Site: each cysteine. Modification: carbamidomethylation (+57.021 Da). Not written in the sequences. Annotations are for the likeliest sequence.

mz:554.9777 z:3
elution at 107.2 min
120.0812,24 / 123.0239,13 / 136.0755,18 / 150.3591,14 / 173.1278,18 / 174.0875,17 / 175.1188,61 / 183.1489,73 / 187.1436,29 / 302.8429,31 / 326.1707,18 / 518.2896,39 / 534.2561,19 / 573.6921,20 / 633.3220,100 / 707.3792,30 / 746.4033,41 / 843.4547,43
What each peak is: y1 (175.1188); y4 (518.2896); y5 (633.3220); y6 (746.4033); y7 (843.4547); b7 (707.3792); a2 (174.0875); int PLD (326.1707)
Proposed peptide: NSVLHVGIPLDETLR (confidence 0.90)
Formula: C73H123N21O23; Theoretical neutral mass: 1661.9101 Da; Share of listed intensity explained: 57%; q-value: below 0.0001; Protein's organism: Proteus mirabilis; Neutral mass: 1661.911 Da; Residues the ladder does not order: N1-G7, E12-L14

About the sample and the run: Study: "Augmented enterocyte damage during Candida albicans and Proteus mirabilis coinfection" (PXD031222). Organisms in this study: Candida albicans and Proteus mirabilis HI4320. The proteins had been digested by trypsin. Data acquired on Q Exactive HF.